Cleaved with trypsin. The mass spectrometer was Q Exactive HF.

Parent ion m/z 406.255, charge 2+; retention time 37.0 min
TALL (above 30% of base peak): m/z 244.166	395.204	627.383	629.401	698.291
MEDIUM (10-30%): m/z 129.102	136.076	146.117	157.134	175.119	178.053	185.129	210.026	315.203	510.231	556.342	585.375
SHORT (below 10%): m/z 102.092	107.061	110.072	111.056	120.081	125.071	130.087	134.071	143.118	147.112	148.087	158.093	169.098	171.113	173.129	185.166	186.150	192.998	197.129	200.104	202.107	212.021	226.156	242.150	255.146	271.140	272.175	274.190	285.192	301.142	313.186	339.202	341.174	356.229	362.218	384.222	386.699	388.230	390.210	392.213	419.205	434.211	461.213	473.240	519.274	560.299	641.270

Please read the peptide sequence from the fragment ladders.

A precursor at m/z 406.255 with charge 2+ means a neutral mass of 810.495 Da.

y series (read from the C-terminus; start 19.018, water plus a proton):
y1 147.112: +128.094 = K
y2 244.166: +97.054 = P
y3 315.203: +71.037 = A
y 556.342: +241.139 = a gap (could be L/I + Q, in either order)
y 627.383: +71.041 = A
Last y -> MH+ (whole peptide): 184.12 = a gap (could be A + L/I, in either order)

We read the b series from the N-terminus, starting from a proton (1.007):
b2 185.129: +184.122 = a gap (could be A + L/I, in either order)
b 313.186: +128.057 = a gap (could be Q, or A + G, in either order)
b 384.222: +71.036 = A

b 313.186 plus y 556.342 differs from the neutral mass plus two protons by 57.02 = G
b 384.222 plus y 315.203 differs from the neutral mass plus two protons by 113.09 = L/I

From these steps alone: <gap 184.122>AGALAPK. L stands for leucine or isoleucine, which have the same mass.

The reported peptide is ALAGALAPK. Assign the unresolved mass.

- AL: calculated 184.121, observed 184.122
The peptide's calculated mass is 810.496 Da.

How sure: 0.99
Fragment annotation: 147.112 -> y1, 244.166 -> y2, 315.203 -> y3, 556.342 -> y6, 627.383 -> y7, 185.129 -> b2, 313.186 -> b4, 384.222 -> b5, 129.102 -> y1-H2O, 130.087 -> y1-NH3, 226.156 -> y2-H2O, 362.218 -> y8-NH3²⁺, 157.134 -> a2, 285.192 -> a4, 356.229 -> a5, 200.104 -> internal-AGA, 242.150 -> internal-LAG